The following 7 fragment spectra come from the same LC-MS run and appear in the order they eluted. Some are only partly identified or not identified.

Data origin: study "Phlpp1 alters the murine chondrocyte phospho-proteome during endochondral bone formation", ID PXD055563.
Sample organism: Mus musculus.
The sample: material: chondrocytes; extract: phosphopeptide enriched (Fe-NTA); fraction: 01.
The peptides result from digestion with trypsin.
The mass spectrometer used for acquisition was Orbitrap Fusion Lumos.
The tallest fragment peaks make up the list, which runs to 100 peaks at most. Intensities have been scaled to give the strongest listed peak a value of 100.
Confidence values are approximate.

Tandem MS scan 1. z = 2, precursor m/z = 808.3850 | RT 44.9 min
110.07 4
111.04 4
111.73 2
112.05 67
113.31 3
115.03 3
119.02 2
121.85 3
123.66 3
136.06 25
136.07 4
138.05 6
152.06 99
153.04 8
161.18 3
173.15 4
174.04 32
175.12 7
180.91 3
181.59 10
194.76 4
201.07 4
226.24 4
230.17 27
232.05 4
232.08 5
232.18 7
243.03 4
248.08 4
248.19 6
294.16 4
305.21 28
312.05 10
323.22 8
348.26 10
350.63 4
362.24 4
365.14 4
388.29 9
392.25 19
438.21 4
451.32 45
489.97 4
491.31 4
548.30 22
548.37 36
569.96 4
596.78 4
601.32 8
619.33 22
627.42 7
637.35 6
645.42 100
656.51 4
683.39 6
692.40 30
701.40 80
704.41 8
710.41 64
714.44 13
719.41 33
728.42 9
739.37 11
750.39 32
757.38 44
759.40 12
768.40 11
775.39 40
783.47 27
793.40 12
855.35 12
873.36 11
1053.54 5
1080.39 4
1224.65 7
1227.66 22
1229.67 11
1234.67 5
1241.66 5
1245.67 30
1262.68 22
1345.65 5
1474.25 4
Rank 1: [TMTpro]-SSSAS[Phospho]S[Phospho]PPK[TMTpro], probability 0.85; else [TMTpro]-SSS[Phospho]ASS[Phospho]PPK[TMTpro], probability 0.05; else [TMTpro]-SS[Phospho]SASS[Phospho]PPK[TMTpro], probability 0.05
The doubt is over which residue is modified.
Calculated monoisotopic mass: 1614.7553 Da
Bonds covered: 5 of 8
Matched peaks for the first candidate:
ion	m/z
y1	451.32
y2	548.37
y3	645.42
b1	392.25
b4	637.35
y3-H2O	627.42
y4-H3PO4	714.44
b3-H2O	548.30
b4-H2O	619.33
b6-H3PO4	873.36
whole tag	305.21

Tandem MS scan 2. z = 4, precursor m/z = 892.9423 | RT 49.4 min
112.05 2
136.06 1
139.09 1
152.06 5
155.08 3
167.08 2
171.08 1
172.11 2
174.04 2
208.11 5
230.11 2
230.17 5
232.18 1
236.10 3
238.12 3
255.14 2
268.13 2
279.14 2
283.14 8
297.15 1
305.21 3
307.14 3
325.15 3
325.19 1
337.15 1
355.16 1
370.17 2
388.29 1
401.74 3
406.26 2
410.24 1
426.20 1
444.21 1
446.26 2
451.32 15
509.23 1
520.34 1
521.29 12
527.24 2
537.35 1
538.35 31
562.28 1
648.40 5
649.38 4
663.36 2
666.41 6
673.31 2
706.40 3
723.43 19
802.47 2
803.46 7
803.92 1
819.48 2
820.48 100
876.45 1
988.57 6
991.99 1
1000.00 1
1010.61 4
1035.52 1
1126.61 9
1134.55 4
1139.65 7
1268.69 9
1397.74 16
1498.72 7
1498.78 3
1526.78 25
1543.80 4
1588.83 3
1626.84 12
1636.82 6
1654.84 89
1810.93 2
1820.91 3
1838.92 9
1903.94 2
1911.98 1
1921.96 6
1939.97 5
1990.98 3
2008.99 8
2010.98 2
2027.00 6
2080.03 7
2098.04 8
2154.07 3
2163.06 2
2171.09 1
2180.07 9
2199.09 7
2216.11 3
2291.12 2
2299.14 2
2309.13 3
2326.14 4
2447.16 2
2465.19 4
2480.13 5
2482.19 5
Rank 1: [TMTpro]-TDGK[TMTpro]EEEEQPSTSATQSS[Phospho]PAPGQSK[TMTpro], probability 0.75; else [TMTpro]-TDGK[TMTpro]EEEEQPSTSATQS[Phospho]SPAPGQSK[TMTpro], probability 0.20
The doubt is over which residue is modified.
Matched peaks for the first candidate:
ion	m/z
y1	451.32
y2	538.35
y3	666.41
y4	723.43
y5	820.48
y6++	446.26
y7	988.57
b1	406.26
b2	521.29
b4	1010.61
b5	1139.65
b6	1268.69
b7	1397.74
b8	1526.78
b9	1654.84
b10++	876.45
b11	1838.92
b12	1939.97
b13	2027.00
b14	2098.04
b15	2199.09
y2-H2O	520.34
y3-H2O	648.40
y3-NH3	649.38
y3-NH3++	325.19
y4-NH3	706.40
y5-H2O	802.47
y5-NH3	803.46
y5-H2O++	401.74
b9-H2O	1636.82
b11-H2O	1820.91
b12-H2O	1921.96
b13-H2O	2008.99
b14-H2O	2080.03
b16-H2O	2309.13
a8	1498.78
a9	1626.84
a11	1810.93
a12	1911.98
a15	2171.09
int PG	155.08
int TQ	230.11
int PGQ	283.14
int EQP-H2O	337.15
int EQP	355.16
int PGQS	370.17
int PSTSA	444.21
whole tag	305.21

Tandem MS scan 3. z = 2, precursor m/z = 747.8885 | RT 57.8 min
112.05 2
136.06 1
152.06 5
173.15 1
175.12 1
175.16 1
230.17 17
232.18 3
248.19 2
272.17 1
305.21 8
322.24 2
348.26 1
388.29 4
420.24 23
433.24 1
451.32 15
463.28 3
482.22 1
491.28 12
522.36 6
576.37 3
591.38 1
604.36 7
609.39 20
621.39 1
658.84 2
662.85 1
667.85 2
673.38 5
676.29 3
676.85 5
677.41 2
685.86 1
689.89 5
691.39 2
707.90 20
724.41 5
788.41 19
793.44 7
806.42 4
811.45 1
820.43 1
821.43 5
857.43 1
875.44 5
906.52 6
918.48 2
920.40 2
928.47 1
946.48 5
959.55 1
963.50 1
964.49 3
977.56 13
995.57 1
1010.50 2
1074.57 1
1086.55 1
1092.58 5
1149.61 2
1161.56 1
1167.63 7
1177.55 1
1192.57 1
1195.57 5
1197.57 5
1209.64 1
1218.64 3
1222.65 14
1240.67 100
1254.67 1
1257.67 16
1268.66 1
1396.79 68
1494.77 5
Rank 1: [TMTpro]-DALS[Phospho]DSAK[TMTpro], probability 0.95
Calculated monoisotopic mass: 1493.7624 Da
Bonds covered: 7 of 7
Matched peaks:
ion	m/z
y1	451.32
y2	522.36
y3	609.39
y4	724.41
b1	420.24
b2	491.28
b3	604.36
y3-H2O	591.38
y5-H3PO4	793.44
y6-H3PO4	906.52
y7-H3PO4	977.56
b4-H3PO4	673.38
b5-H3PO4	788.41
b6-H3PO4	875.44
b7-H3PO4	946.48
a2	463.28
a3	576.37
p	1494.77
whole tag	305.21

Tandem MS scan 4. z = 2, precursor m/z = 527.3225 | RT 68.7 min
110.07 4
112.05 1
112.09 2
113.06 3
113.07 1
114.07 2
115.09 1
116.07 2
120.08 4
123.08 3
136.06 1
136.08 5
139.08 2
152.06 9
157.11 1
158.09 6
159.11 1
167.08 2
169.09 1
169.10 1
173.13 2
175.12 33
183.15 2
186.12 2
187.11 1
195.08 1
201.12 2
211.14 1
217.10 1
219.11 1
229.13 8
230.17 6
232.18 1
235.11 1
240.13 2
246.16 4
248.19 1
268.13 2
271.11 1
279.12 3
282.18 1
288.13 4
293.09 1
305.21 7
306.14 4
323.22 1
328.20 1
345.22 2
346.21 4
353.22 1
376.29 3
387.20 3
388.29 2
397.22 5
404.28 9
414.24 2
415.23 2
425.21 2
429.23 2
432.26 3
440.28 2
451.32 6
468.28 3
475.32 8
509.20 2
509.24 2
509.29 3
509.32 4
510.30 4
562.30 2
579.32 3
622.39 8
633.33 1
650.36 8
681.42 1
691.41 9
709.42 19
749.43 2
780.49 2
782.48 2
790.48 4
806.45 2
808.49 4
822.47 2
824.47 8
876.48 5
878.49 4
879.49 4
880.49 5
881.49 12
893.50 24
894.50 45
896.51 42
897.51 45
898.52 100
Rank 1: [TMTpro]-VAFSVAR, probability 0.99
Calculated monoisotopic mass: 1052.6303 Da
Bonds covered: 6 of 6
Matched peaks:
ion	m/z
y1	175.12
y2	246.16
y3	345.22
y4	432.26
y5	579.32
y6	650.36
b1	404.28
b2	475.32
b3	622.39
b4	709.42
b5	808.49
y1-H2O	157.11
y1-NH3	158.09
y2-NH3	229.13
y3-NH3	328.20
y4-H2O	414.24
y4-NH3	415.23
y5-NH3	562.30
y6-NH3	633.33
b4-H2O	691.41
b5-H2O	790.48
a1	376.29
a4	681.42
a5	780.49
int AFS-H2O	288.13
int AFS	306.14
immonium R-NH3	112.09
immonium F	120.08
whole tag	305.21

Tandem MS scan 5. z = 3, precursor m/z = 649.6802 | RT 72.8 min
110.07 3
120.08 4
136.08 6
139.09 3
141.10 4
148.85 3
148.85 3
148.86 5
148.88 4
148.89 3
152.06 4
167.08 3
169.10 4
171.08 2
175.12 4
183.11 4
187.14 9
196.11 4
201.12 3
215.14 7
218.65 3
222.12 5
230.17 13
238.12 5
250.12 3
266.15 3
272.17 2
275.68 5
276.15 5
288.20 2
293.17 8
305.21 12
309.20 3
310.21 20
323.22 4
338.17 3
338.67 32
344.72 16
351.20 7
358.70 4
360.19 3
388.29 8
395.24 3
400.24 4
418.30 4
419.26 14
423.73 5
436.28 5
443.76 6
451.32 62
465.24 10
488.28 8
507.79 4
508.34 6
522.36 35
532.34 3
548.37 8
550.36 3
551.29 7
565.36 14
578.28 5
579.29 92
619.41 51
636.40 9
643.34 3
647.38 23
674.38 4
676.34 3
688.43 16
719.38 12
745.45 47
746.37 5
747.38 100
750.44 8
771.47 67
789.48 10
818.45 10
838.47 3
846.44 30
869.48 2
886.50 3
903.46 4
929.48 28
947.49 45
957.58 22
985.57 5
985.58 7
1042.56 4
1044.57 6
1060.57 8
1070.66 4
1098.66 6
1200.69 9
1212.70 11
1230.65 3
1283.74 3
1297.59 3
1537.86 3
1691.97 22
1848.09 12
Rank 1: [TMTpro]-NC[Carbamidomethyl]PAVTLTS[Phospho]PAK[TMTpro], probability 0.99
Calculated monoisotopic mass: 1946.0193 Da
Bonds covered: 10 of 11
Matched peaks:
ion	m/z
y1	451.32
y2	522.36
y3	619.41
y3++	310.21
y7++	551.29
b1	419.26
b2	579.29
b3	676.34
b4	747.38
b5	846.44
b6	947.49
b7	1060.57
y4-H3PO4	688.43
y4-H3PO4++	344.72
y5-H3PO4	789.48
y5-H3PO4++	395.24
b6-H2O	929.48
b7-H2O	1042.56
b9-H3PO4	1230.65
a4	719.38
a5	818.45
int PA-CO	141.10
int PA	169.10
int VT-H2O	183.11
int TL-CO	187.14
int VT	201.12
int TL	215.14
whole tag	305.21

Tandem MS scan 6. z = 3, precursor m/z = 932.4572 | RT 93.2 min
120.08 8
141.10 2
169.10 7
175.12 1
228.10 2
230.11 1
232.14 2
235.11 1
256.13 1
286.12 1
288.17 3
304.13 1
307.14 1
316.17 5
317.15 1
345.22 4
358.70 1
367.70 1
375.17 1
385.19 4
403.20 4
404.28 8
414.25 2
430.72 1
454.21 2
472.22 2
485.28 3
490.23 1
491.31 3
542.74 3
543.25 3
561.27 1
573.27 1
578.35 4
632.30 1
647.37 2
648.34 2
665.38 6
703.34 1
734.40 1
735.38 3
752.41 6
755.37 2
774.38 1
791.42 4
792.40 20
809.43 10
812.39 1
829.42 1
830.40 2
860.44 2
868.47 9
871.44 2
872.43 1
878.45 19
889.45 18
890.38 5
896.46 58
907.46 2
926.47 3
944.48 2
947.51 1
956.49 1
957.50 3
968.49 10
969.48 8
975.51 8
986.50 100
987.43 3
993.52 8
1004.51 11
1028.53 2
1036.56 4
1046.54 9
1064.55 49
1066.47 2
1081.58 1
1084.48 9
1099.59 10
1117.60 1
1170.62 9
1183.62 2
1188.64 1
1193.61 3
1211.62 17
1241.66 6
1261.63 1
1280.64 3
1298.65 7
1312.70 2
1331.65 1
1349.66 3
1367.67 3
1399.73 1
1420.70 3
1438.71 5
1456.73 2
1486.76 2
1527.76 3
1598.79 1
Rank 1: [TMTpro]-VSSSSGSPAFSSAAALPPGSYAS[Phospho]LGR, probability 0.98
Calculated monoisotopic mass: 2794.3499 Da
Bonds covered: 20 of 25
Matched peaks:
ion	m/z
y1	175.12
y2	232.14
y3	345.22
y8	890.38
y9	987.43
y10	1084.48
y10++	542.74
b1	404.28
b2	491.31
b3	578.35
b4	665.38
b5	752.41
b6	809.43
b7	896.46
b8	993.52
b9	1064.55
b10	1211.62
b11	1298.65
b13	1456.73
b14	1527.76
b15	1598.79
y4-H3PO4	414.25
y5-H3PO4	485.28
y6-H3PO4	648.34
y7-H3PO4	735.38
y8-H3PO4	792.40
y9-H3PO4	889.45
y10-H3PO4	986.50
y10-H2O	1066.47
y11-H3PO4	1099.59
y12-H3PO4	1170.62
y13-H3PO4	1241.66
y14-H3PO4	1312.70
y15-H3PO4	1399.73
y16-H3PO4	1486.76
b4-H2O	647.37
b5-H2O	734.40
b6-H2O	791.42
b7-H2O	878.45
b8-H2O	975.51
b9-H2O	1046.54
b10-H2O	1193.61
b11-H2O	1280.64
b12-H2O	1367.67
b13-H2O	1438.71
a7	868.47
a9	1036.56
a10	1183.62
int PA-CO	141.10
int PA	169.10
int SAA	230.11
int FS	235.11
int SPA	256.13
int PAF	316.17
int SSAA	317.15
int SPAF	403.20
int PAFSS	490.23
int PAFSSA	561.27
int PPGSYA	573.27
immonium F	120.08

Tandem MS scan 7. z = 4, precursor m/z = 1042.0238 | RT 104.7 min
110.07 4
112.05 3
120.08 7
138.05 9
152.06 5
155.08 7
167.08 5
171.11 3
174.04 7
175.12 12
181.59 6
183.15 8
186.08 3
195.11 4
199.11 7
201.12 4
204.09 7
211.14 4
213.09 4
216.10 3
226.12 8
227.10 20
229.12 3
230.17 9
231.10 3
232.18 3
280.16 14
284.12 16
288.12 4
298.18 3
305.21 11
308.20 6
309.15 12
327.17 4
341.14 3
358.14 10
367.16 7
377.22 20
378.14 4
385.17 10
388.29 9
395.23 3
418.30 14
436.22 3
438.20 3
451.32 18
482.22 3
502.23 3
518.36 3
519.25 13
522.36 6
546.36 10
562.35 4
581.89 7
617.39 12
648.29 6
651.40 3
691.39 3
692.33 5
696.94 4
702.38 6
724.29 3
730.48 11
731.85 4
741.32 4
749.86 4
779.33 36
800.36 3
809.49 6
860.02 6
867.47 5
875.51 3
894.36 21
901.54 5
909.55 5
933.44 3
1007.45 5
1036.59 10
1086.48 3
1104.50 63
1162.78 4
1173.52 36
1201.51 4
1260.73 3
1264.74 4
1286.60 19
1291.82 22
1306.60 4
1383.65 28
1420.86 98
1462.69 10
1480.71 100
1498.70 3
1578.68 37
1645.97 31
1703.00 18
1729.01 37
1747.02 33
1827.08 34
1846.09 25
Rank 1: [TMTpro]-LQALK[TMTpro]EEPQTVPEMPGETPPLS[Phospho]PIDMESQER, probability 0.99
Calculated monoisotopic mass: 4164.0657 Da
Bonds covered: 20 of 30
Matched peaks:
ion	m/z
y1	175.12
y4	519.25
y5	648.29
y6	779.33
y7	894.36
y8	1007.45
y9	1104.50
y12++	741.32
y13	1578.68
b1	418.30
b2	546.36
b3	617.39
b4	730.48
b5	1162.78
b5++	581.89
b6	1291.82
b7	1420.86
b9	1645.97
b10	1747.02
b11	1846.09
b13++	1036.59
y4-NH3	502.23
y10-H3PO4	1173.52
y11-H3PO4	1286.60
y12-H3PO4	1383.65
y12-H3PO4++	692.33
y13-H3PO4	1480.71
y21-NH3++	1201.51
b10-H2O	1729.01
a2	518.36
int PG	155.08
int TP-CO	171.11
int PL-CO	183.15
int PP	195.11
int TP	199.11
int TV	201.12
int PL	211.14
int ET-H2O	213.09
int SQ	216.10
int PQ	226.12
int EP	227.10
int ID	229.12
int ET	231.10
int TVP-H2O	280.16
int PGE	284.12
int GET	288.12
int TVP	298.18
int PPL	308.20
int PQT-H2O	309.15
int PQT	327.17
int PEM	358.14
int PLS[Phospho]	378.14
int PGET	385.17
int PGETP	482.22
int K[TMTpro]E	562.35
int K[TMTpro]EE	691.39
whole tag	305.21